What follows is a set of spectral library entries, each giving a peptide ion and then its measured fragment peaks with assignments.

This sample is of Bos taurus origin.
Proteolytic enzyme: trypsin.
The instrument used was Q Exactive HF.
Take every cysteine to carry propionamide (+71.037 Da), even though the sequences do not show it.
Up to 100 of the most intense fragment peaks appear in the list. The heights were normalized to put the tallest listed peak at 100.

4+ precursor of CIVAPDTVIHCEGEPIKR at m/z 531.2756
147.0588 16 a_1
147.1128 15
155.1181 10
157.1333 8
171.1130 8 internal-VA
172.4033 7
173.1284 10
175.1187 29 y_1
183.1124 17
185.0919 11 internal-PD-28
185.1281 6
187.1454 14
197.1290 13
202.0497 13
212.7338 8
212.9740 19
213.0872 14 internal-PD
215.1395 25
225.1234 7
257.1795 12 y_4(2+)
260.1429 100 a_2
261.9878 7
267.1713 15
282.1464 7
288.1385 32 b_2
304.1656 26
314.1318 15
331.2041 8
332.1594 11
387.2056 12 b_3
388.2267 15
417.2100 13
431.2376 9
501.7581 11 y_8(2+)
513.3535 27 y_4
546.2687 25
549.6147 12
552.2816 15
555.6212 27 y_14(3+)
555.9525 49 y_14(3+) M+1
570.2859 17 y_9(2+)
626.8284 20 y_10(2+)
631.8194 9
659.3484 24
666.3367 15
686.3361 33
723.3592 10
726.8819 33 y_12(2+)
730.3790 34
775.4438 29
784.3981 26 y_13(2+)
832.9251 56 y_14(2+)
833.4194 64 y_14(2+) M+1
846.4780 11
868.4405 18 y_15(2+)
869.4564 8
1002.5071 24 y_8
1139.5653 18 y_9
Conf.: 99%

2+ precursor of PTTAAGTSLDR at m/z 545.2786
84.0447 19
84.0811 34
86.0965 73 immonium L/I
101.0707 22
129.1015 43
136.0753 31
171.1131 79 a_2
175.1189 93 y_1
181.0954 36 b_2-18
183.1119 24
199.1061 70 b_2
212.9688 70
227.4805 18
228.1325 33
235.1435 30
245.0952 36
245.1258 21
282.1426 45 b_3-18
301.1857 65
315.1745 20
333.1867 85
371.1912 18 b_4
402.2455 21
427.1924 20
442.2313 23 b_5
444.2149 50
451.3625 17
526.8279 23
527.2576 51
528.2416 18
536.2761 25 parent-18(2+)
633.3259 40
648.3284 89 y_6
719.3630 85 y_7
790.3993 53 y_8
830.3715 21
863.4083 38
891.4536 100 y_9
992.4819 48 y_10
Conf.: 99%

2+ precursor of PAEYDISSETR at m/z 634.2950
102.0553 25 immonium E
141.1023 54 a_2
149.2384 18
169.0971 100 b_2
171.1493 55
175.1187 21 y_1
199.1447 38
201.0872 20 internal-AE
212.9584 38
212.9802 42
228.1346 23
238.8942 18
272.1690 23
276.1679 42 y_2
296.6322 19
298.1405 48 b_3
303.5592 24
332.6006 18
505.2572 22
516.5594 19
576.2250 25 b_5
579.2714 58 y_5
600.1506 22
659.3429 27
692.3621 43 y_6
807.3709 25 y_7
970.4481 44 y_8
990.9293 23
1099.4979 54 y_9
1170.5208 34 y_10
Conf.: 99%

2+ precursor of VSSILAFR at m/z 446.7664
63.7082 2
70.0656 9
72.0812 100 immonium V
73.0473 5
79.0703 2
84.0445 2
84.0809 3
86.0967 29 immonium L/I
90.0417 2
91.0571 3
110.0715 3
120.0805 7 immonium F
124.5955 3
125.8760 2
129.1018 3
135.1898 2
136.0753 4
147.1126 4
155.1177 10
158.0926 4 y_1-17
159.1128 31 a_2
167.0562 4
169.0969 5 b_2-18
173.1278 14 internal-SI-28
175.1189 18 y_1
183.1132 4 internal-SI-18
187.1077 20 b_2
187.8288 2
201.1232 7 internal-SI
238.1192 5
256.1288 18 b_3-18
270.1449 4
271.1768 5
274.1395 3 b_3
299.3203 3
303.5482 3
303.5805 5
305.1603 4 y_2-17
322.1863 5 y_2
355.3474 3
359.0297 5
360.0259 15
376.1998 3 y_3-17
393.2238 24 y_3
506.3081 42 y_4
619.3961 8 y_5
701.0338 3
706.4231 27 y_6
773.7903 3
793.4540 21 y_7
Conf.: 99%